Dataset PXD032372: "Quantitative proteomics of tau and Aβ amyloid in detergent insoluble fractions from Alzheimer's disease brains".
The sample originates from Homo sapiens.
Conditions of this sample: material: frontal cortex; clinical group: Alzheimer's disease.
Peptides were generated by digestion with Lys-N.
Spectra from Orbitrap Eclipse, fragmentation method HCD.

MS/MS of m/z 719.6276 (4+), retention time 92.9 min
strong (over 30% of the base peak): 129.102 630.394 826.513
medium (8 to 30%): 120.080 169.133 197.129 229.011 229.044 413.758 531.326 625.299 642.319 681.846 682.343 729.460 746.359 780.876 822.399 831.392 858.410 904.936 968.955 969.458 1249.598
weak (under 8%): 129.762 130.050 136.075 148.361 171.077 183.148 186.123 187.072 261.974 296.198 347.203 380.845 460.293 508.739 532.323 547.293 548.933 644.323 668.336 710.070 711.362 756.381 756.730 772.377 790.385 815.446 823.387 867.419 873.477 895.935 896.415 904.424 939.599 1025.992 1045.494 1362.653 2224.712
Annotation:
347.203: y3 +RTA
460.293: y4 +I
531.326: y5 +A
630.394: y6 +V
729.460: y7 +V
826.513: y8 +P
413.758: y8^2
939.599: y9 +I
1045.494: b9
1249.598: b11 +FG
625.299: b11^2
1362.653: b12 +L
681.846: b12^2
746.359: b13^2 +E
904.424: b17^2
968.955: b18^2 +E
780.876: b14-H2O^2
831.392: b15-H2O^2
867.419: b16-NH3^2
169.133: int PV-CO
187.072: int GE
197.129: int PV
296.198: int PVV
120.080: immonium F
682.343: b12^2 M+1
969.458: b18^2 M+1
Possible sequences:
1. KTFSHELSDFGLESTAGEIPVVAIRTA [90%]
Molecular formula: C128H203N33O42
Calculated monoisotopic mass: 2874.4763 Da
Precursor mass error: +1.7 ppm
Intensity explained: 63%
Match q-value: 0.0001
Protein: Protein disulfide-isomerase A3 (PDIA3, P30101)
Residues: 305-331
Taxon: Homo sapiens
Stretches of unproven order: K1-D9, F10-G11, S14-G17, R25-A27